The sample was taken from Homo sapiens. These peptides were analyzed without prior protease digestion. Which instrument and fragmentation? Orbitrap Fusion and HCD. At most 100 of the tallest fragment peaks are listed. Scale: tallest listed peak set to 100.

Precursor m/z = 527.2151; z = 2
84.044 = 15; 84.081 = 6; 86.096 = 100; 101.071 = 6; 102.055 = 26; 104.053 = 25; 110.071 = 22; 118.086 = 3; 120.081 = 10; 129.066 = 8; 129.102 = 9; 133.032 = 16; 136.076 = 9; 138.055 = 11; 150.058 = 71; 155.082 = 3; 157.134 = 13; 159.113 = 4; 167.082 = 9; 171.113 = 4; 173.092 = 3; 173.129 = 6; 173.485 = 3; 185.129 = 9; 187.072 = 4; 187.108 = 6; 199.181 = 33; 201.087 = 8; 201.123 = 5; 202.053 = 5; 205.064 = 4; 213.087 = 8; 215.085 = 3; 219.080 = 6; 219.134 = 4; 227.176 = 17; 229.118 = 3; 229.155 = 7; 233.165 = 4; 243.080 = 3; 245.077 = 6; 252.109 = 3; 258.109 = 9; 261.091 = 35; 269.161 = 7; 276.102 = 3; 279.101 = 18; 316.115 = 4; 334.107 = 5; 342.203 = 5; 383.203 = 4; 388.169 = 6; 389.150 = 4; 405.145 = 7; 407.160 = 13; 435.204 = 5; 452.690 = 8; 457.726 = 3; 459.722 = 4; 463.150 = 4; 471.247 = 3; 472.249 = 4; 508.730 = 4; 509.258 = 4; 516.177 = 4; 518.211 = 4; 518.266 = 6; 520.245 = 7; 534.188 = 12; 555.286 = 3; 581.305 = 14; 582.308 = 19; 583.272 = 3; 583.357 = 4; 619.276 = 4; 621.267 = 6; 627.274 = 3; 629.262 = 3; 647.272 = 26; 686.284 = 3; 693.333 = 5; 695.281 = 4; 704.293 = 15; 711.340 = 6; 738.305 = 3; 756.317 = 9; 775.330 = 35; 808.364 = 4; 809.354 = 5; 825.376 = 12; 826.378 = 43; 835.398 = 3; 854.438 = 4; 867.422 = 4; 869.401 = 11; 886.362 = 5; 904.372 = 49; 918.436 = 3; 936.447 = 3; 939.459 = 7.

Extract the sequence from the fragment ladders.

The precursor ion (m/z 527.2151, charge 2+) has a neutral mass of 1052.416 Da.

y series from the C-terminal end, starting value H2O + H+ (19.018):
y1 150.058: +131.040 = M
y2 279.101: +129.043 = E
y 407.160: +128.059 = a gap that may be Q, or A + G (this step gives no order)
y 520.245: +113.085 = L/I
From the last y ion to the whole peptide (MH+): 533.18 = a gap of unknown composition

With a proton (1.007) as the starting point, the b ladder from the N-terminus reads:
b2 219.080: +218.073 = a gap that may be A + M(+15.99), or M + S (this step gives no order)
b3 276.102: +57.022 = G
b4 405.145: +129.043 = E
b5 534.188: +129.043 = E
b6 647.272: +113.084 = L/I
b7 704.293: +57.021 = G
b8 775.330: +71.037 = A
b9 904.372: +129.042 = E
Mass difference, last b ion to MH+ minus H2O: 131.04 = M

That gives {218.073}GEELGAEM; these steps do not settle the rest. I and L are not distinguished.

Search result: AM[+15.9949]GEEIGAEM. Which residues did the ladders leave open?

218.073: AM[+15.9949], 218.073 by calculation
Its calculated mass is 1052.415 Da, and the precursor gives 1052.416.

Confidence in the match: very high, 99%
Fragment assignments: 84.044 Imm-E-H2O; 86.096 Imm-L/I; 101.071 int GA-CO; 102.055 Imm-E; 104.053 Imm-M; 129.066 int GA; 150.058 y1; 155.082 b2-CH4SO; 171.113 int IG; 173.092 int AE-CO; 187.072 int GE; 201.087 int AE; 205.064 int M[+15.9949]G; 219.080 b2; 258.109 int GAE; 261.091 y2-H2O; 276.102 b3; 279.101 y2; 316.115 int GEE; 334.107 int M[+15.9949]GE; 389.150 y4-H2O; 405.145 b4; 407.160 y4; 463.150 int M[+15.9949]GEE; 516.177 b5-H2O; 518.211 parent-H2O²⁺; 520.245 y5; 534.188 b5; 583.272 b6-CH4SO; 619.276 a6; 629.262 b6-H2O; 647.272 b6; 686.284 b7-H2O; 704.293 b7; 775.330 b8; 886.362 b9-H2O; 904.372 b9
Probable co-eluting peptide: LLDEPTNHL (2+), giving 227.176 b2; 269.161 y2; 342.203 b3; 383.203 y3; 471.247 b4; 581.305 y5; 825.376 y7